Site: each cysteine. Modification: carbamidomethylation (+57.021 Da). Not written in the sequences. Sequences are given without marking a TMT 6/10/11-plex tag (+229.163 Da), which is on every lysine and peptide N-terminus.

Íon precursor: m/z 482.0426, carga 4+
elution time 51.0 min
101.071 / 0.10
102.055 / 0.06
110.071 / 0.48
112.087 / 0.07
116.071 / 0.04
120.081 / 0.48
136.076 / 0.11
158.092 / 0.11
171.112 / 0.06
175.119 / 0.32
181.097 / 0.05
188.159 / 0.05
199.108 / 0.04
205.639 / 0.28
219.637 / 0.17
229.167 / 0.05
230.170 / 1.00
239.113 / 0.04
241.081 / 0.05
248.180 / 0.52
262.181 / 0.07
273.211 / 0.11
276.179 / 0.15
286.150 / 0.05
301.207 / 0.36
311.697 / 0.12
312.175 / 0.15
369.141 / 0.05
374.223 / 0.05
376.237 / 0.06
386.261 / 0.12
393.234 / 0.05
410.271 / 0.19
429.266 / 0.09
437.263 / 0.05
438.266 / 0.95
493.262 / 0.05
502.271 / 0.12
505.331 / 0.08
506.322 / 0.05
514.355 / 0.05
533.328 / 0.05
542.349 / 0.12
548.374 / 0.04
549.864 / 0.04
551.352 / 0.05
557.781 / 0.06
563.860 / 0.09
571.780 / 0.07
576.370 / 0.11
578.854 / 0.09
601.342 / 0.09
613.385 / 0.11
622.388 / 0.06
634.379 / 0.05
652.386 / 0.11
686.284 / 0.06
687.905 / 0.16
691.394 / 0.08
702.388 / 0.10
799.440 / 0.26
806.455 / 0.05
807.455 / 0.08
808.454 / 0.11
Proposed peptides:
  AHIAFKPTVAQQR, 99%
Modified residues: only the fixed ones
Formula: C82[13C]8H147N23[15N]2O21
Calculated mass: 1924.1412 Da
Precursor error: +0.0 ppm
Share of listed intensity explained: 68%
Bonds covered: 10 of 12
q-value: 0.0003
Source protein: Inter-alpha-trypsin inhibitor heavy chain 2 (ITIH2, A0AAA9RW75)
Residues: 320-332
Measured neutral mass: 1924.141 Da
Stretches of unproven order: A10-Q12
Ions assigned: 101.07 [imm(Q)], 110.07 [imm(H)], 112.09 [imm(R-NH3)], 120.08 [imm(F)], 158.09 [y1-NH3], 171.11 [int(VA)], 175.12 [y1], 181.10 [int(PT-H2O)], 199.11 [int(PT)], 219.64 [b2²⁺], 230.17 [whole tag], 273.21 [a1], 276.18 [b3²⁺], 286.15 [y2-NH3], 301.21 [b1], 311.70 [b4²⁺], 410.27 [a2], 438.27 [b2], 502.27 [y4], 505.33 [int(FK)], 551.35 [b3], 563.86 [b6²⁺], 576.37 [int(AFK)], 578.85 [y8²⁺], 601.34 [y5], 622.39 [b4], 652.39 [y9²⁺], 687.91 [y10²⁺], 702.39 [y6], 799.44 [y7]

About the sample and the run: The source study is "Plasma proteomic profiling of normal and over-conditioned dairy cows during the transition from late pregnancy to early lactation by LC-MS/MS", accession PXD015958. Sample from Bos taurus. The sample: strain: Holstein; material: blood plasma. Peptides were produced with trypsin as the protease. Instrument = Q Exactive Plus.